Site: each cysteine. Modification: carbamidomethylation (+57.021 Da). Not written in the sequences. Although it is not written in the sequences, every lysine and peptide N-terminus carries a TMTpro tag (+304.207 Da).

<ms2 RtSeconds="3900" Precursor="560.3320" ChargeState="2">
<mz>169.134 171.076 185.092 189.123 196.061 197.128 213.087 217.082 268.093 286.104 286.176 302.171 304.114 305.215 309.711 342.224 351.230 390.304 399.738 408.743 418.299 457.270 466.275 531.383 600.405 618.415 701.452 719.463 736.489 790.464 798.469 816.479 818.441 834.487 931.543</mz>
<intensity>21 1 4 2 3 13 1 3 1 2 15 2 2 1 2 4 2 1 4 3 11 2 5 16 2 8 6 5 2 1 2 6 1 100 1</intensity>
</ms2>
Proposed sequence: LLSTDPVA (confident)
Monoisotopic mass: 1118.6508 Da
Error: -1.2 ppm
Explained intensity: 87%
Backbone bonds with an ion: 6 of 7
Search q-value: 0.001
Source protein: AP-1 complex subunit beta-1 (Ap1b1, O35643)
Location: 529-536
Observed mass: 1118.649 Da
Termini: one end was not made by the enzyme
Peak labels:
- internal-PV-CO, 169.134
- internal-DP-CO, 185.092
- y2+, 189.123
- internal-PV, 197.128
- internal-DP, 213.087
- internal-TD, 217.082
- internal-STD-H2O, 286.104
- y3+, 286.176
- internal-LST, 302.171
- internal-STD, 304.114
- tag ion, 305.215
- a1+, 390.304
- b1+, 418.299
- b2+, 531.383
- b3-H2O+, 600.405
- b3+, 618.415
- b4-H2O+, 701.452
- b4+, 719.463
- b5-H2O+, 816.479
- b5+, 834.487
- b6+, 931.543

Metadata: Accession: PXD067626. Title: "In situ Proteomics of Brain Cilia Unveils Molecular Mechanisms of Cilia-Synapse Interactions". Sample source (organism): Mus musculus. Experimental condition: extract: streptavidin-enriched biotinylated proteins; fraction: fraction 4. Proteolysis was carried out with trypsin. The technique used to fragment the peptides was HCD.